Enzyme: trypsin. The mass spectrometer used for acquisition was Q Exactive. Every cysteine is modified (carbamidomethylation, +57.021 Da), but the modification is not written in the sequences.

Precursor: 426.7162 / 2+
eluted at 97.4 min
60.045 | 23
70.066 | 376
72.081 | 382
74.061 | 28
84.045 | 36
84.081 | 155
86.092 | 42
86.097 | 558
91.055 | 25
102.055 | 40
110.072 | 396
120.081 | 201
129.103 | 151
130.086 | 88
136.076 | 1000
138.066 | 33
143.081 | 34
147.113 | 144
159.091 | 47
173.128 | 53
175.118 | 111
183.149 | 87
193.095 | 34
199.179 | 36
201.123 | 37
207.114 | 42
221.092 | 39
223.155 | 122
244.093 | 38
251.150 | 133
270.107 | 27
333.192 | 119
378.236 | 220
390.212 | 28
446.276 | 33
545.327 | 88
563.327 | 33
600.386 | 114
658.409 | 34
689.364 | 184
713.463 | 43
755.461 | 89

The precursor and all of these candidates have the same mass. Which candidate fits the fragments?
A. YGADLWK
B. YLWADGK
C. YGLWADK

Best fit: A

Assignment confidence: 95%
Ions assigned: 147.11 -> y1 +K, 333.19 -> y2 +W, 446.28 -> y3 +L, 689.36 -> y6 +GAD, 221.09 -> b2 +YG, 129.10 -> y1-H2O, 130.09 -> y1-NH3, 193.10 -> a2, 244.09 -> int GAD, 84.08 -> imm. K-NH3, 86.10 -> imm. L/I, 136.08 -> imm. Y, 159.09 -> imm. W